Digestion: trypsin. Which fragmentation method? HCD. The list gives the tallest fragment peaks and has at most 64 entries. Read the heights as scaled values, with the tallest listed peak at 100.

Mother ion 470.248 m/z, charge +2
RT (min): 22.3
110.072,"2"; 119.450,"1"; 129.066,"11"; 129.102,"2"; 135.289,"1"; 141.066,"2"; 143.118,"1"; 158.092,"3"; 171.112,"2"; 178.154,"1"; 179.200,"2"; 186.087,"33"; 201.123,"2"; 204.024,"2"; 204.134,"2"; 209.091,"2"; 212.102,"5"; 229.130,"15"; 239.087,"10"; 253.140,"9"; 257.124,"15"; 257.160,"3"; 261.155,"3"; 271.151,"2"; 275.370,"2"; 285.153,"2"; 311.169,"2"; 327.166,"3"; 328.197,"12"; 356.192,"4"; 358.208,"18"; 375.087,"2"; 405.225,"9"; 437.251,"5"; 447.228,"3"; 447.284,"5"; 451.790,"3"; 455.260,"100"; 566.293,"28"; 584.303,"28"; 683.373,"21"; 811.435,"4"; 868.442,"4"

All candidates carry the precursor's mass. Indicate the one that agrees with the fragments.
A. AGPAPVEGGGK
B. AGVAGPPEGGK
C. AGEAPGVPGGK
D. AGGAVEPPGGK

Candidate D: AGGAVEPPGGK. Per candidate, the matched b and y ions number 6 for A, 7 for B, 6 for C and 11 for D.

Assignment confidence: very strong
Fragment ions:
mz,ion
204.134,y2
261.155,y3
358.208,y4
455.260,y5
584.303,y6
683.373,y7
811.435,y9
129.066,b2
186.087,b3
257.124,b4
356.192,b5
129.102,y1-H2O
566.293,y6-H2O
158.092,a3
229.130,a4
328.197,a5
143.118,internal AV-CO
171.112,internal AV
212.102,internal PGG
285.153,internal GGAV